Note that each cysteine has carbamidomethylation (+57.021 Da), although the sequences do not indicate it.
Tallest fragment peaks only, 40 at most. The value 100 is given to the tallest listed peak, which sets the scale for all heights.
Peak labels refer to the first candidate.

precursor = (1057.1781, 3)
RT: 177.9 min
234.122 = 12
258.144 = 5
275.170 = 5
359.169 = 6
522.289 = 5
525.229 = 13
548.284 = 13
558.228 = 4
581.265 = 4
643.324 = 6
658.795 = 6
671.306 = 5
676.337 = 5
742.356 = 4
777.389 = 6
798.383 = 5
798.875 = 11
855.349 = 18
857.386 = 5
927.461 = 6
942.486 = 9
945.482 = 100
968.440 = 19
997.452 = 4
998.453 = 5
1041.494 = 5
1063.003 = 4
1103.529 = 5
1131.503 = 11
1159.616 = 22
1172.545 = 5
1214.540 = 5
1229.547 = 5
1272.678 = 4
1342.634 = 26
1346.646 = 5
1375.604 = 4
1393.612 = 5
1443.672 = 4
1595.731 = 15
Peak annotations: 275.17 = y3, 548.28 = y5, 676.34 = y6, 777.39 = y7, 945.48 = y9, 1159.62 = y11, 1272.68 = y12, 359.17 = b3, 671.31 = b6, 857.39 = b8, 1229.55 = b12, 258.14 = y3-NH3, 927.46 = y9-H2O, 1375.60 = b13-NH3, 234.12 = a2, 525.23 = internal PPSQD, 558.23 = internal PATQC
Proposed peptide: NFPPSQDASGDLYTTSSQLTLPATQCLAGK as its M+1 isotope
P(correct): 0.90
Other possibilities: none
Modifications: only the fixed ones
Elemental formula: C136H214N36O49S
Share of listed intensity explained: 54%
Source protein: Immunoglobulin heavy constant alpha 1 (IGHA1, P01876)

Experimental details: Biological source: Homo sapiens. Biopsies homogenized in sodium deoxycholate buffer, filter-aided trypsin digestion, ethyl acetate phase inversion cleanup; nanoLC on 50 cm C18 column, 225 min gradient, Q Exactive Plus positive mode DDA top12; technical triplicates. The sample was digested using trypsin. Fragmentation by HCD.